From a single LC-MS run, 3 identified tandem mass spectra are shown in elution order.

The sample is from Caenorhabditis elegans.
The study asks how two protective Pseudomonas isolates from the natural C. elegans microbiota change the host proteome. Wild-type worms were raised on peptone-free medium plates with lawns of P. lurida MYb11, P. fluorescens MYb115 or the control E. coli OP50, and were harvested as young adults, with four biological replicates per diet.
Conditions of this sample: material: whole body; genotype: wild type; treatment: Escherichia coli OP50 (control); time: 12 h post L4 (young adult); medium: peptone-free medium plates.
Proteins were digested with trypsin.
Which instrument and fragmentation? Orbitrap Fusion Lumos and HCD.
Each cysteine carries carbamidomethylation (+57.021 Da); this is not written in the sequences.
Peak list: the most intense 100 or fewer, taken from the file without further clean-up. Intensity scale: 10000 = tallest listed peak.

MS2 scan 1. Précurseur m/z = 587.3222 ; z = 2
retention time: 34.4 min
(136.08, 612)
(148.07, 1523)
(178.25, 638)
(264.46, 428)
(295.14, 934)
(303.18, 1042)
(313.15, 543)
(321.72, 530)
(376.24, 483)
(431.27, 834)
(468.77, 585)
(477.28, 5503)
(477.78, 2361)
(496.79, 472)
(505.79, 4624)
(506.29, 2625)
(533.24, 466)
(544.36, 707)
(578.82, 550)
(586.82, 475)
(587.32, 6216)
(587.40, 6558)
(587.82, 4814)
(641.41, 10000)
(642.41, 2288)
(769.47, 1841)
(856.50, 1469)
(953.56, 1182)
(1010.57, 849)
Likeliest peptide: YGPSQPLKGAR (confident)
From protein: Adenosylhomocysteinase (ahcy-1, P27604) | Measured neutral mass: 1172.630 Da
Fragment matches: 641.41 y6; 587.32 p^2+; 477.28 y9^2+; 587.82 p^2+ isotope; 505.79 y10^2+; 506.29 y10^2+ isotope; 477.78 y9^2+ isotope; 642.41 y6 isotope; 769.47 y7; 856.50 y8; 953.56 y9; 303.18 y3; 295.14 internal PSQ-18; 1010.57 y10; 431.27 y4; 544.36 y5; 136.08 Imm-Y; 468.77 y9-17^2+; 578.82 p-17^2+; 313.15 internal PSQ; 496.79 y10-18^2+; 533.24 b5

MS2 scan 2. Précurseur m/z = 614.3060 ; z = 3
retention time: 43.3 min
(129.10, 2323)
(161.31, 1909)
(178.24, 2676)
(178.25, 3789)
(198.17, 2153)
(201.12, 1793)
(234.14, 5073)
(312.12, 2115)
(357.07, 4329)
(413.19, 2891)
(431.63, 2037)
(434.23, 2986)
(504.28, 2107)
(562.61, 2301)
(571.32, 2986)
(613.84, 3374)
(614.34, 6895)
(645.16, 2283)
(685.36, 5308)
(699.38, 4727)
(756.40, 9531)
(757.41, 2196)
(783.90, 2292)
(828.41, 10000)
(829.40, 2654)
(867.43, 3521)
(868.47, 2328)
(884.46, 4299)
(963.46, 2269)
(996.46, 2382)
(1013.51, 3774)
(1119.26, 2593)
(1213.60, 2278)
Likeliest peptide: KQLEEAEEQANSHLSK (confident)
From protein: Myosin-2 (myo-2, P12845) | Measured neutral mass: 1839.896 Da
Fragment matches: 828.41 b7; 756.40 y7; 685.36 y6; 234.14 y2; 699.38 b6; 884.46 y8; 1013.51 y9; 867.43 y8-17; 571.32 y5; 129.10 y1-18; 1213.60 y11; 201.12 internal LS

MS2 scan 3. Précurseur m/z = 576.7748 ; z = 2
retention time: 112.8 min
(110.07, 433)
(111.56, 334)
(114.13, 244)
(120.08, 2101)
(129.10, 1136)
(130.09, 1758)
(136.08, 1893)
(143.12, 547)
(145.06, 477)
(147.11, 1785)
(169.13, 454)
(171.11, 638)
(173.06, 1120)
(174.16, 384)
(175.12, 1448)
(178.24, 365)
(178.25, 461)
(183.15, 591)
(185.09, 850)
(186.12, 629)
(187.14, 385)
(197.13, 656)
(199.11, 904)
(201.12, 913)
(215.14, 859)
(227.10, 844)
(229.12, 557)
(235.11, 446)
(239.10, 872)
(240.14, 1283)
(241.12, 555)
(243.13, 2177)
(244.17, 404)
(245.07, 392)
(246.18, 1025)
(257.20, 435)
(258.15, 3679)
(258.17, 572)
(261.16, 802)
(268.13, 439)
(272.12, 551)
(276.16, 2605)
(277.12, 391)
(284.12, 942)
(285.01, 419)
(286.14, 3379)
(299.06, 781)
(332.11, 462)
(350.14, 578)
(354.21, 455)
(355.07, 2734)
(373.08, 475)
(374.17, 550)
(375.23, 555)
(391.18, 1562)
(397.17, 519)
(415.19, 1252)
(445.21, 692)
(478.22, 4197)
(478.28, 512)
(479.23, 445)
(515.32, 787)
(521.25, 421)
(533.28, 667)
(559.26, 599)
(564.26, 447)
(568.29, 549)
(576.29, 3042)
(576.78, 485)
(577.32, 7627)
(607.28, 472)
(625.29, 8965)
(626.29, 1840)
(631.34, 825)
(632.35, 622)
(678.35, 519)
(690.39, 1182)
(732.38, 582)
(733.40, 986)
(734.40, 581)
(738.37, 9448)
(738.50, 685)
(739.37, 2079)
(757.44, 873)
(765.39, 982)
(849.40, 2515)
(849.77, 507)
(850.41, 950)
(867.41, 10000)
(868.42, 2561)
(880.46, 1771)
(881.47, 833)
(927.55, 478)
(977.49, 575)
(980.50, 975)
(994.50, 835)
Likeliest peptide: DGLELFSDEK (confident)
From protein: Muscle M-line assembly protein unc-89 (unc-89, O01761) | Measured neutral mass: 1151.535 Da
Fragment matches: 867.41 y7; 738.37 y6; 625.29 y5; 478.22 y4; 258.15 a3; 286.14 b3; 276.16 y2; 868.42 y7 isotope; 849.40 y7-18; 243.13 internal LE; 120.08 Imm-F; 739.37 y6 isotope; 626.29 y5 isotope; 147.11 y1; 130.09 y1-17; 391.18 y3; 415.19 b4; 129.10 y1-18; 173.06 b2; 980.50 y8; 850.41 y7-18 isotope; 215.14 internal LE-28; 261.16 internal LF; 171.11 internal GL; 350.14 internal FSD; 143.12 internal GL-28; 397.17 b4-18; 576.78 p^2+; 145.06 a2; 607.28 y5-18; 332.11 internal SDE; 235.11 internal FS; 268.13 b3-18